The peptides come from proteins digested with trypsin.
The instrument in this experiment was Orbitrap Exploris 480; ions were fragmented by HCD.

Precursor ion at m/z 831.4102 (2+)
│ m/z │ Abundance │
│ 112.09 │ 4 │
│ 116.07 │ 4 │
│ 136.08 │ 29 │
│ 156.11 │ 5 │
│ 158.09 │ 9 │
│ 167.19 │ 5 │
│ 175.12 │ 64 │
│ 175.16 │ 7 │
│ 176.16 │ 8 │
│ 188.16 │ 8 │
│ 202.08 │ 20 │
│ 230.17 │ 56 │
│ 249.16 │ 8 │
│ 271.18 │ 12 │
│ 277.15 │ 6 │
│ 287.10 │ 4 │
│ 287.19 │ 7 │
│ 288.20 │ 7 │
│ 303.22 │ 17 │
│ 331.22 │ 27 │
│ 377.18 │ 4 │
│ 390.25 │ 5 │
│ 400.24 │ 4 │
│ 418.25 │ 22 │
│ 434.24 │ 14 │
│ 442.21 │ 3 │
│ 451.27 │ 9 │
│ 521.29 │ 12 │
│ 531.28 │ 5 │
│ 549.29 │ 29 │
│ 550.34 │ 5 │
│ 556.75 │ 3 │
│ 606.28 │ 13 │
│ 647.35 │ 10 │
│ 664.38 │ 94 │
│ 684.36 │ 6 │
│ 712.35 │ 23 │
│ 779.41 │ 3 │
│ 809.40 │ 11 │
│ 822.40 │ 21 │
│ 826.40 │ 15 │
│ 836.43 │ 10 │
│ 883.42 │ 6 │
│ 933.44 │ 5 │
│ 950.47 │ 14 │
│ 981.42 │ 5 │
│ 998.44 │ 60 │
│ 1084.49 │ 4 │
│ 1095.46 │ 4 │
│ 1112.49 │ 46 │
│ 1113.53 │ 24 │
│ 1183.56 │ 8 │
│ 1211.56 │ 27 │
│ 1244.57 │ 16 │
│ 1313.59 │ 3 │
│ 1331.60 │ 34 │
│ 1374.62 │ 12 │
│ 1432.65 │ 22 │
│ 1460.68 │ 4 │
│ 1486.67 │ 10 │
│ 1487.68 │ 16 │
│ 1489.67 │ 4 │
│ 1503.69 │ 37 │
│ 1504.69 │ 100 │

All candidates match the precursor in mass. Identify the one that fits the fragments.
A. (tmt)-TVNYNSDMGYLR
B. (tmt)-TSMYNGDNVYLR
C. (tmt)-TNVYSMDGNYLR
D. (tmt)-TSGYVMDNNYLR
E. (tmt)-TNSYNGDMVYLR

The answer is B, (tmt)-TSMYNGDNVYLR.

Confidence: 0.99
Ions assigned: immonium R-17 112.09, immonium Y 136.08, y1-17 158.09, y1 175.12, cleaved tag 230.17, internal YL-28 249.16, y2-17 271.18, internal YL 277.15, internal NGD 287.10, y2 288.20, a1 303.22, b1 331.22, internal NVY 377.18, a2 390.25, b2-18 400.24, b2 418.25, y3-17 434.24, y3 451.27, a3 521.29, b3-18 531.28, b3 549.29, y4 550.34, y5-17 647.35, y5 664.38, a4 684.36, b4 712.35, y6 779.41, precursor-18^2+ 822.40, b5 826.40, y7 836.43, b6 883.42, y8-17 933.44, y8 950.47, b7-17 981.42, b7 998.44, a8 1084.49, b8-17 1095.46, b8 1112.49, y9 1113.53, a9 1183.56, b9 1211.56, y10 1244.57, y11-18 1313.59, y11 1331.60, b10 1374.62